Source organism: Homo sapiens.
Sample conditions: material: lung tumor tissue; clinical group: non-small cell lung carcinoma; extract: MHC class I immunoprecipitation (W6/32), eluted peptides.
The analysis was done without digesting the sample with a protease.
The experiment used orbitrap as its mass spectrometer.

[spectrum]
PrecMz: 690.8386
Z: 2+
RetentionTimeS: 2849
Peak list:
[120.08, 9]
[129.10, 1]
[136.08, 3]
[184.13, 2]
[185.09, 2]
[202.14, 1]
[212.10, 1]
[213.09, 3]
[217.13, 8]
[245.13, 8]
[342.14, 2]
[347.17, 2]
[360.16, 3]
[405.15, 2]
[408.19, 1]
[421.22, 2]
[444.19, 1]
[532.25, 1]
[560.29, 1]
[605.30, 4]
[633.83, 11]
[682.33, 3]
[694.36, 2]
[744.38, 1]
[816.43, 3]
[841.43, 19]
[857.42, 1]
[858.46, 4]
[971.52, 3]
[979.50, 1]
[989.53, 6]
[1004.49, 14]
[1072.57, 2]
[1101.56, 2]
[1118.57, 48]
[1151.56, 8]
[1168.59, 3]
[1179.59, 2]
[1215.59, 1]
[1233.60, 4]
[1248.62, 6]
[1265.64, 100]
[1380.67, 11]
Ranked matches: {"DPFYPRGPREF": 0.99}
Modifications: none | Formula: C65H89N17O17 | Explained intensity: 69% | Bonds covered: 6 of 10 | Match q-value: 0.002 | Order taken from the database: P5-R6, G7-E10
Explained peaks: [(120.08, "F immonium"), (136.08, "Y immonium"), (185.09, "a2"), (213.09, "b2"), (217.13, "internal PF-CO"), (245.13, "internal PF"), (342.14, "b3-H2O"), (360.16, "b3"), (408.19, "b7-H2O++"), (421.22, "y7-NH3++"), (605.30, "y5"), (682.33, "precursor-NH3++"), (744.38, "y6-NH3"), (841.43, "y7-NH3"), (858.46, "y7"), (1004.49, "y8-NH3"), (1151.56, "y9-NH3"), (1168.59, "y9"), (1215.59, "b10"), (1248.62, "y10-NH3"), (1265.64, "y10"), (1380.67, "precursor")]